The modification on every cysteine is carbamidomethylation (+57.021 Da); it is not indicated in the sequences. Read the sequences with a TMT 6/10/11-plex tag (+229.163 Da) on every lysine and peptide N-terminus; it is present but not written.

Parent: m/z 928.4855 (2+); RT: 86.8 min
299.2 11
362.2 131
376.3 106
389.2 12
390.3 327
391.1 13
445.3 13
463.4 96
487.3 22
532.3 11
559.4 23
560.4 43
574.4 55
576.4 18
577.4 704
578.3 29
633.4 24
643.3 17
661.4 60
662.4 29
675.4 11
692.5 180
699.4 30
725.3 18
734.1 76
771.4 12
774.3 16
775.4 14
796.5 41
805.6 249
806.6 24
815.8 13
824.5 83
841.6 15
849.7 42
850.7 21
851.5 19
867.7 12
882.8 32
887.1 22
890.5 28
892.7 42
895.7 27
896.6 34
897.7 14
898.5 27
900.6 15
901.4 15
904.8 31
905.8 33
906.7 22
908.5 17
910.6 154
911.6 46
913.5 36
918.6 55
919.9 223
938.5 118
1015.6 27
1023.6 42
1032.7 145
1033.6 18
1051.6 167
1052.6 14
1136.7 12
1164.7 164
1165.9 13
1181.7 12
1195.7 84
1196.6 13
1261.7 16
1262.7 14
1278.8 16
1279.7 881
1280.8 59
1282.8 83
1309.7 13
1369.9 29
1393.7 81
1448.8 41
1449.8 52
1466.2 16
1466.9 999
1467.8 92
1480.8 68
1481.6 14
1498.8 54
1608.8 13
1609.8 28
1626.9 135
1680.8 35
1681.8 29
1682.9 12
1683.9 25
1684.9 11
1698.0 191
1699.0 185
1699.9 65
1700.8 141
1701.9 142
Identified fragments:
- y(1), 376.3
- y(2), 463.4
- y(3), 577.4
- y(4), 692.5
- y(5), 805.6
- y(6), 918.6
- y(7), 1032.7
- y(8), 1195.7
- y(9), 1282.8
- y(10), 1369.9
- y(11), 1466.9
- y(11)(2+), 734.1
- b(1), 390.3
- b(2), 487.3
- b(3), 574.4
- b(4), 661.4
- b(5), 824.5
- b(6), 938.5
- b(7), 1051.6
- b(8), 1164.7
- b(9), 1279.7
- b(10), 1393.7
- b(11), 1480.8
- y(3)-H2O, 559.4
- y(3)-NH3, 560.4
- y(7)-NH3, 1015.6
- y(11)-H2O, 1448.8
- y(11)-NH3, 1449.8
- a(1), 362.2
- a(4), 633.4
- a(5), 796.5
- a(7), 1023.6
- precursor-H2O(2+), 919.9
- b(1)+i, 391.1
- y(3)+i, 578.3
- b(4)+i, 662.4
- b(7)+i, 1052.6
- b(8)+i, 1165.9
- y(8)+i, 1196.6
- b(9)+i, 1280.8
- y(11)+i, 1467.8
- b(11)+i, 1481.6
Proposed sequence: CPSSYNILDNSK, probability 99%
Mods: only the fixed ones
Theoretical neutral mass: 1854.9551 Da
Share of listed intensity explained: 73%
Bond coverage: 11 of 11
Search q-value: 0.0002
Measured neutral mass: 1854.956 Da

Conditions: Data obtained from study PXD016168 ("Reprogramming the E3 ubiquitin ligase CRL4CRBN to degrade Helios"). The biological material was derived from Homo sapiens. Protease for the digest: trypsin. Spectra from Orbitrap Fusion Lumos, fragmentation method CID. Expect fragment mass errors of up to 0.5 m/z.